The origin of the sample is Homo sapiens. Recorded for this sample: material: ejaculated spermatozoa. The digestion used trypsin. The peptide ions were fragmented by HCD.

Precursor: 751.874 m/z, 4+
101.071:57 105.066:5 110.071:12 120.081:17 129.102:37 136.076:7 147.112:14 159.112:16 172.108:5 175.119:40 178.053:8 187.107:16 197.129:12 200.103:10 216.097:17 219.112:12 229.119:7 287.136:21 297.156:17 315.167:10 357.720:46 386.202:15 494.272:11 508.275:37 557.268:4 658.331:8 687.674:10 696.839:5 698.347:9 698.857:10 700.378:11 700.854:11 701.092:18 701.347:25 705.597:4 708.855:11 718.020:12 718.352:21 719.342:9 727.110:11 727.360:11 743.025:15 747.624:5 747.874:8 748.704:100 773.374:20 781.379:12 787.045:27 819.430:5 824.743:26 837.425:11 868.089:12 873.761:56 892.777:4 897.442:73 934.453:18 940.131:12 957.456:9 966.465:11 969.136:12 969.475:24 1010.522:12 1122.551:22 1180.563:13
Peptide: VSQAFLDPSKEEKETNADWDGRPTKR, very strong, 99%
Molecular formula: C129H202N38O45; Explained intensity: 70%; Bond coverage: 15 of 25; Taxon: Homo sapiens; Precursor neutral mass: 3003.467 Da
Interpreted peaks:
| m/z | ion |
|---|---|
| 175.119 | y1 |
| 357.720 | y6^2 |
| 508.275 | y8^2 |
| 658.331 | y11^2 |
| 708.855 | y12^2 |
| 773.374 | y13^2 |
| 837.425 | y14^2 |
| 966.465 | y16^2 |
| 1122.551 | y19^2 |
| 748.704 | y19^3 |
| 787.045 | y20^3 |
| 824.743 | y21^3 |
| 873.761 | y22^3 |
| 897.442 | y23^3 |
| 940.131 | y24^3 |
| 969.136 | y25^3 |
| 727.110 | y25^4 |
| 187.107 | b2 |
| 315.167 | b3 |
| 386.202 | b4 |
| 557.268 | y9-17^2 |
| 957.456 | y16-18^2 |
| 297.156 | b3-18 |
| 159.112 | a2 |
| 747.624 | parent-17^4 |
| 172.108 | int. QA-28 |
| 200.103 | int. QA |
| 216.097 | int. SQ |
| 219.112 | int. AF |
| 229.119 | int. LD |
| 287.136 | int. SQA |
| 101.071 | Imm-Q |
| 120.081 | Imm-F |
| 727.360 | y25^4 13C |
| 747.874 | parent-17^4 13C |
| 969.475 | y25^3 13C |